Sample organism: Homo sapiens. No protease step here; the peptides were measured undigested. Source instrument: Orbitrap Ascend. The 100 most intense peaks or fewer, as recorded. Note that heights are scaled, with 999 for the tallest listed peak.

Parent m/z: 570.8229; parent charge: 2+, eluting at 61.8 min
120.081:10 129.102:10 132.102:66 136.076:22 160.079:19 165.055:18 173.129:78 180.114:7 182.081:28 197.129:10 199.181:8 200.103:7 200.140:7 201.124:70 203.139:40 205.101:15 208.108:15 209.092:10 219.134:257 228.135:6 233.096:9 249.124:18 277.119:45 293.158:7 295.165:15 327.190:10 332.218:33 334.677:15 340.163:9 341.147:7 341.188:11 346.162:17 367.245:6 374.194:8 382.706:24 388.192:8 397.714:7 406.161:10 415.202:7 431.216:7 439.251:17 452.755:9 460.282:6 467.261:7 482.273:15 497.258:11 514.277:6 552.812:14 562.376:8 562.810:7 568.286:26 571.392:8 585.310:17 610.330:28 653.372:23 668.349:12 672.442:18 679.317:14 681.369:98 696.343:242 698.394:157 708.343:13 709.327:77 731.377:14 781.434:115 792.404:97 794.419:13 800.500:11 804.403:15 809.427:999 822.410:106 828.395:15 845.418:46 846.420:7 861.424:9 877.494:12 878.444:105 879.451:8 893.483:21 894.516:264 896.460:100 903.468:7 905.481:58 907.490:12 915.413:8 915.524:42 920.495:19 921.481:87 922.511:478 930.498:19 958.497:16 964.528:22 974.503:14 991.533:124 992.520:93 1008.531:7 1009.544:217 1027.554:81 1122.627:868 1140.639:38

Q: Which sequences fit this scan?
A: IPRENAQISL
Confidence in the match: 0.99
Also possible: -

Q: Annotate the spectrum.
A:
m/z 132.102: y1
m/z 219.134: y2
m/z 332.218: y3
m/z 460.282: y4
m/z 930.498: y8
m/z 1027.554: y9
m/z 514.277: y9 2+
m/z 367.245: b3
m/z 610.330: b5
m/z 681.369: b6
m/z 341.188: b6 2+
m/z 809.427: b7
m/z 922.511: b8
m/z 1009.544: b9
m/z 201.124: y2-H2O
m/z 792.404: b7-NH3
m/z 905.481: b8-NH3
m/z 452.755: b8-H2O 2+
m/z 991.533: b9-H2O
m/z 992.520: b9-NH3
m/z 653.372: a6
m/z 781.434: a7
m/z 894.516: a8
m/z 1140.639: parent
m/z 200.103: AQ internal
m/z 568.286: PRENA internal
m/z 696.343: PRENAQ internal
Probable co-eluting peptide: MTEKQLNLY (2+), giving y1 182.081, b2 233.096, y2 295.165, b6 731.377, b7 845.418, y7 907.490, y8 1008.531